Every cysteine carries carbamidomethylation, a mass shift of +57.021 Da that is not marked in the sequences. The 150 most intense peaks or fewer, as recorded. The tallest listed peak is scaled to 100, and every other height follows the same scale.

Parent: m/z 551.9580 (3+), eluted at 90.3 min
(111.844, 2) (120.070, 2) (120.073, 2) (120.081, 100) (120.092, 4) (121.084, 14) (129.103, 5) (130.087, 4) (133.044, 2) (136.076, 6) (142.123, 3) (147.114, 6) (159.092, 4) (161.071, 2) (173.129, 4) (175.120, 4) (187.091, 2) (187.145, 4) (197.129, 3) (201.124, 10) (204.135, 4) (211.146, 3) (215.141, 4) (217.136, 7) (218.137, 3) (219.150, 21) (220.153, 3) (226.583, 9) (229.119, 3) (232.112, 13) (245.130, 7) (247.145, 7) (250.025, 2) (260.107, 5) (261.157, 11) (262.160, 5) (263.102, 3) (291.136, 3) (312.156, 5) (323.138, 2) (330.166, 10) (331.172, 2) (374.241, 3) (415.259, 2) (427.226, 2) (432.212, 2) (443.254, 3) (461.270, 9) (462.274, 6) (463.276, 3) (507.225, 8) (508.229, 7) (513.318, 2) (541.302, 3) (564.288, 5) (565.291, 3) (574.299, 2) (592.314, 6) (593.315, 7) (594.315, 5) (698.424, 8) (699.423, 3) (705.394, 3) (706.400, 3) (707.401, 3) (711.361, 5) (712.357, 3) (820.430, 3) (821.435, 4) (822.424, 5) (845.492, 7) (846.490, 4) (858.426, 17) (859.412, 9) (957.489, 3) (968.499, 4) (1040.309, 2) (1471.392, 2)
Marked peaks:
147.114: y1 +K
204.135: y2 +G
261.157: y3 +G
374.241: y4 +I
461.270: y5 +S
592.314: y6 +M
705.394: y7 +L
820.430: y8 +D
215.141: b2 +LT
330.166: b3 +D
443.254: b4 +L
129.103: y1-H2O
130.087: y1-NH3
574.299: y6-H2O
711.361: y13-H2O(2+)
197.129: b2-H2O
312.156: b3-H2O
187.145: a2
415.259: a4
173.129: internal-SI-CO
201.124: internal-SI
211.146: internal-LP
217.136: internal-PF-CO
229.119: internal-DL
245.130: internal-PF
263.102: internal-FD
507.225: internal-PFFD
120.081: imm. F
121.084: imm. F iso1
262.160: y3 iso1
331.172: b3 iso1
462.274: y5 iso1
463.276: y5 iso2
Assignment: LTDLPFFDLMSIGGK (99%)
Chemical formula: C77H120N16O22S
Matched intensity: 56%
Measured neutral mass: 1652.852 Da
Residues the ladder does not order: L1-T2, P5-F7

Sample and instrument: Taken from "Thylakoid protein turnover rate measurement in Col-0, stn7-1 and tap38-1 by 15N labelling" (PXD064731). Species sampled: Arabidopsis thaliana. Conditions of this sample: strain: Col-0; genotype: wild type; treatment: 15N metabolic labelling. Cleaved with trypsin. The instrument in this experiment was Orbitrap Exploris 240; ions were fragmented by HCD.